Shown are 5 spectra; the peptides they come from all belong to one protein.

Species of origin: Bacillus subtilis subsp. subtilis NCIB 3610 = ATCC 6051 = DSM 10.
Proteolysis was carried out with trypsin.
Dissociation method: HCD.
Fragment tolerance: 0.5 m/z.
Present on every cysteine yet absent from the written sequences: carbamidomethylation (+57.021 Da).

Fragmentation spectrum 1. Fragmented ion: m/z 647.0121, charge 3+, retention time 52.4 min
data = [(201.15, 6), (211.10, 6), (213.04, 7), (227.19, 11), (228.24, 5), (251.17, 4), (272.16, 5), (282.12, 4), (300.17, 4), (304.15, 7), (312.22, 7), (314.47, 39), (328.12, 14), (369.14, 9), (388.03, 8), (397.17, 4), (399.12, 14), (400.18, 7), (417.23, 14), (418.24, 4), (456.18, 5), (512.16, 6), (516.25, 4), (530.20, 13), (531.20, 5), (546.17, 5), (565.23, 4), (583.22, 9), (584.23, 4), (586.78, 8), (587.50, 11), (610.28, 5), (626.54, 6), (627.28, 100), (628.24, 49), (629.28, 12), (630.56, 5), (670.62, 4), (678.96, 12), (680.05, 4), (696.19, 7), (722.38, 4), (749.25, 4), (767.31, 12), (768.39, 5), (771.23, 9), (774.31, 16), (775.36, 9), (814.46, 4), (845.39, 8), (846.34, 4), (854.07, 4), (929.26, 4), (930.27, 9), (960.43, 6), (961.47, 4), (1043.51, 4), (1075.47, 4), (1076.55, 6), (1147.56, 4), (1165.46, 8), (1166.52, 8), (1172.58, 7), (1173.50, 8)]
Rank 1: VVLSPSPSPDDAFPLIER (confidence 99%)
Peak identities:
y2 +ER	304.15
y3 +I	417.23
y4 +L	530.20
y5 +P	627.28
y5²⁺	314.47
y6 +F	774.31
y7 +A	845.39
y8 +D	960.43
y9 +D	1075.47
y10 +P	1172.58
y10²⁺	586.78
y12²⁺ +PS	678.96
y13²⁺ +S	722.38
y14²⁺ +P	771.23
y15²⁺ +S	814.46
b3 +VVL	312.22
b4 +S	399.12
b8	767.31
b12	1165.46
y4-H2O	512.16
y5-NH3	610.28
b6-H2O	565.23
b6 or b12²⁺	583.22
y3+i	418.24
y4+i	531.20
y5+i	628.24
b8+i	768.39
y6+i	775.36

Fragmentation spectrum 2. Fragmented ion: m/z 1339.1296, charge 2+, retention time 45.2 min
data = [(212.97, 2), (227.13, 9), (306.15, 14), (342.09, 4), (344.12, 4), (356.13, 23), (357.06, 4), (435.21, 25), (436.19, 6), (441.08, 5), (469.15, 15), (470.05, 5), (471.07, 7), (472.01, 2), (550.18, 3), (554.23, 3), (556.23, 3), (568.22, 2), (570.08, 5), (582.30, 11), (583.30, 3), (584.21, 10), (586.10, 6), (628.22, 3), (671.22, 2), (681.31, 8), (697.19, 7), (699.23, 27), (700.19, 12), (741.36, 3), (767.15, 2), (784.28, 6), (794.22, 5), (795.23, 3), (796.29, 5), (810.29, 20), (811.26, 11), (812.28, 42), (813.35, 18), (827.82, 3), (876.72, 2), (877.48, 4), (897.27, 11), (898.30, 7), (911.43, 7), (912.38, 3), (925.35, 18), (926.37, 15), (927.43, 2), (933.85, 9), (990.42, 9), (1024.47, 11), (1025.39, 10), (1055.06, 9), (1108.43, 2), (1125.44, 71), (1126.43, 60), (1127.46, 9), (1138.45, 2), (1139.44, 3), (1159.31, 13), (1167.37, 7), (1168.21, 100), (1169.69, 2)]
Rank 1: LDDPEEIIVNTQGKPMSPYDEMR (confidence 99%)
Peak identities:
y2 +MR	306.15
y3 +E	435.21
y4 +D	550.18
y6 +PY	810.29
y7 +S	897.27
y9 +PM	1125.44
y16²⁺	933.85
y17²⁺ +I	990.42
b3 +LDD	344.12
b4 +P	441.08
b5 +E	570.08
b6 +E	699.23
b7 +I	812.28
b8 +I	925.35
b9 +V	1024.47
b10 +N	1138.45
y9-NH3	1108.43
b6-H2O	681.31
b7-H2O	794.22
a6	671.22
a7	784.28
y3+i	436.19
b6+i	700.19
b7-H2O+i	795.23
y6+i	811.26
b7+i	813.35
y7+i	898.30
y9+i	1126.43

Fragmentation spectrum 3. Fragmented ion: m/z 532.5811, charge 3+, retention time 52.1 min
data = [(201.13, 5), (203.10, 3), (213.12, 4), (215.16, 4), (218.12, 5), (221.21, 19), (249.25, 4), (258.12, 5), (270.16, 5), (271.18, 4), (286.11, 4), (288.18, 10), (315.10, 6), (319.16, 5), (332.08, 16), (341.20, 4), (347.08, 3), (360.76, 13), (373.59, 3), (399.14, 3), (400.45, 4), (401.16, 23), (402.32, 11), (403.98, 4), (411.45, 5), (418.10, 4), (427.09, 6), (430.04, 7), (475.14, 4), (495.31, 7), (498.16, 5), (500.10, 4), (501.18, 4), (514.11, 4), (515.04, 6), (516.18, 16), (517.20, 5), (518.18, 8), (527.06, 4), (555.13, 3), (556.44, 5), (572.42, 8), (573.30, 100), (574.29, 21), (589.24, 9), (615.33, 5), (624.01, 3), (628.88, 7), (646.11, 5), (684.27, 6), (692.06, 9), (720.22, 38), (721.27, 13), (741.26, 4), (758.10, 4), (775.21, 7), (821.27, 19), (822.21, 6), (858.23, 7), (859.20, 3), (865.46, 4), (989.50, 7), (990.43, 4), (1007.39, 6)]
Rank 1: NGCWAGETFGDLLR (confidence 99%)
Peak identities:
y2 +LR	288.18
y3 +L	401.16
y4 +D	516.18
y5 +G	573.30
y6 +F	720.22
y6²⁺	360.76
y7 +T	821.27
y9 +GE	1007.39
y13²⁺	741.26
b3 +NGC	332.08
b4 +W	518.18
b5 +A	589.24
b6 +G	646.11
b7 +E	775.21
b4-H2O	500.10
y4+i	517.20
y5+i	574.29
y6+i	721.27
y7+i	822.21

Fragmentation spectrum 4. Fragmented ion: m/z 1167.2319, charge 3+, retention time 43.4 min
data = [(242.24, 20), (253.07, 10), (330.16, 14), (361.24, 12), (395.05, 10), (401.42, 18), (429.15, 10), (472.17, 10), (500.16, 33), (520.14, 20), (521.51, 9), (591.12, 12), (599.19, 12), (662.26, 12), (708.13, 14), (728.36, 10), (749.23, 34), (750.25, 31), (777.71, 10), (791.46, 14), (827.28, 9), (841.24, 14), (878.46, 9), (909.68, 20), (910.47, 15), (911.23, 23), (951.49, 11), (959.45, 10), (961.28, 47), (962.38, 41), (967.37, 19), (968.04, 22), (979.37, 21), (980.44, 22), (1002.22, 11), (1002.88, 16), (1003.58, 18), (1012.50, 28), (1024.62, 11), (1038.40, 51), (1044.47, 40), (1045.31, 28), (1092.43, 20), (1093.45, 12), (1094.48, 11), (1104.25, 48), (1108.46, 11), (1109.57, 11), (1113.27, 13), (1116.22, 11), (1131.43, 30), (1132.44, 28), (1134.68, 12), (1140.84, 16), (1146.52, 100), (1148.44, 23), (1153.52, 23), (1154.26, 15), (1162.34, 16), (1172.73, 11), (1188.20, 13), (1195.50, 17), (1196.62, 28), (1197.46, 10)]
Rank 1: VAAEEVENHLLAHPAVHDAAMVSM(+15.99)PDQFLGER (confidence 98%)
Peak identities:
y3 +GER	361.24
y6 +QFL	749.23
y8 +PD	961.28
y9 +M(+15.99)	1108.46
y10 +S	1195.50
y19²⁺	1044.47
y21²⁺ +AH	1148.44
y26³⁺	968.04
b3 +VAA	242.24
b5 +EE	500.16
b6 +V	599.19
b7 +E	728.36
b9 +NH	979.37
b10 +L	1092.43
b15²⁺	791.46
b17²⁺ +VH	909.68
b19²⁺ +DA	1002.88
b20²⁺ +A	1038.40
b23²⁺ +MVS	1196.62
b10+i	1093.45

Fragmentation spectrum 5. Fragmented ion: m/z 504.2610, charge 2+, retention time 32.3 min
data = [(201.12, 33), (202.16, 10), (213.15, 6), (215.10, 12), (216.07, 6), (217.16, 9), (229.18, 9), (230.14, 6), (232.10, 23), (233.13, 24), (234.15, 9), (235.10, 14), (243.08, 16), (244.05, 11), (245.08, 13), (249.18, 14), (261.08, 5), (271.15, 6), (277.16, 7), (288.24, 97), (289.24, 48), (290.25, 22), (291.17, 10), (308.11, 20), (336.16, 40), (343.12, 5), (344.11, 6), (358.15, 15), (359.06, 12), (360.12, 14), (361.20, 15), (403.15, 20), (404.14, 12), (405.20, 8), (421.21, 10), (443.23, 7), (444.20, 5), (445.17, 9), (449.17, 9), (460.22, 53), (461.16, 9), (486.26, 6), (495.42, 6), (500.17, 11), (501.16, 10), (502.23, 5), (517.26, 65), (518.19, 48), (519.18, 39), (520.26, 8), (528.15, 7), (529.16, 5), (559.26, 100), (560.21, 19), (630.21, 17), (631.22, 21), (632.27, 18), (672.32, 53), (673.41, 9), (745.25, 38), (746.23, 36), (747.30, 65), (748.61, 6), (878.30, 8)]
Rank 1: DGYIVVEGR (confidence 99%)
Peak identities:
y2 +GR	232.10
y3 +E	361.20
y4 +V	460.22
y5 +V	559.26
y6 +I	672.32
b3 +DGY	336.16
b4 +I	449.17
y2-NH3	215.10
y3-H2O	343.12
y3-NH3	344.11
y4-NH3	443.23
y5-H2O²⁺	271.15
a3	308.11
a4	421.21
p-H2O²⁺	495.42
y4+i	461.16
y5+i	560.21
y6+i	673.41

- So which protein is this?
  2,3-dihydroxybenzoate-AMP ligase (dhbE, P40871).

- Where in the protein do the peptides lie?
  NGCWAGETFGDLLR (19-32), VVLSPSPSPDDAFPLIER (253-270), LDDPEEIIVNTQGKPMSPYDEMR (342-364), DGYIVVEGR (420-428), VAAEEVENHLLAHPAVHDAAMVSMPDQFLGER (440-471).

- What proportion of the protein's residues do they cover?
  96 of its 539 residues (18%).